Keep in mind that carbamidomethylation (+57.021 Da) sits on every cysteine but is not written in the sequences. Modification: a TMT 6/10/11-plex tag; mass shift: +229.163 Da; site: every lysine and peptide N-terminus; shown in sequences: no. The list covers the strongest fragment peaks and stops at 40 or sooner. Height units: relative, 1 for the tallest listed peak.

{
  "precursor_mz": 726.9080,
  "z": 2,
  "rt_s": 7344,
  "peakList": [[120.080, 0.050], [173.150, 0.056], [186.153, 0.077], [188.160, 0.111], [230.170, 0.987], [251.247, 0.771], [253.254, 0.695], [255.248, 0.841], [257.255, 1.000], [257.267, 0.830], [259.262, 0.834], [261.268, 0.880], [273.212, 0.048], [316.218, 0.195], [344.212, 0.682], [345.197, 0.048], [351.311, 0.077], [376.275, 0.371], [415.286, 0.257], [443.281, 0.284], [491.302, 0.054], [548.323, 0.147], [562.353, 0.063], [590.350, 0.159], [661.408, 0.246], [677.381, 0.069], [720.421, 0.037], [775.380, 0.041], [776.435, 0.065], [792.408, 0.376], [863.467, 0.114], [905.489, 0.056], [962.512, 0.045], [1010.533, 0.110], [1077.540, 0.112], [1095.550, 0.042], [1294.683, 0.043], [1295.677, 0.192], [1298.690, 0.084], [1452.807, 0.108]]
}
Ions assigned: y1 +K at 376.275, y2 +D at 491.302, y3 +G at 548.323, y4 +L at 661.408, y5 +D at 776.435, y6 +S at 863.467, y7 +F at 1010.533, b1 +N at 344.212, b2 +V at 443.281, b3 +F at 590.350, b4 +S at 677.381, b5 +D at 792.408, b6 +L at 905.489, b7 +G at 962.512, b8 +D at 1077.540, b5-NH3 at 775.380, a1 at 316.218, a2 at 415.286, a3 at 562.353, precursor at 1452.807, F immonium at 120.080, whole tag at 230.170
Candidate peptides:
1. NVFSDLGDK - 99%
Mods: only the fixed ones; Elemental formula: C59[13C]8H107N13[15N]2O20; Precursor error: -0.8 ppm; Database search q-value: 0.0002; Protein match: Uncharacterized protein (MGAL_10B053530, A0A8B6F1E0); Position in protein: 38-46; Observed mass: 1451.801 Da; Residues the ladder does not order: none

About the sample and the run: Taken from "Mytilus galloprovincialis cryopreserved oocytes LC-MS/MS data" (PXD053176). Source species: Mytilus galloprovincialis. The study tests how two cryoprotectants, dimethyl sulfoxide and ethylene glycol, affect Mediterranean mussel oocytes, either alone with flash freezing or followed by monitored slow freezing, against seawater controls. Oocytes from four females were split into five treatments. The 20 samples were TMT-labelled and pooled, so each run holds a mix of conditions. Conditions of this sample: material: oocytes; multiplexed conditions: seawater control, DMSO 1.5 M, ethylene glycol 1.5 M, each cryoprotectant with flash freezing or monitored slow freezing; fraction: 5. enzyme=trypsin. The data come from LTQ Orbitrap Elite.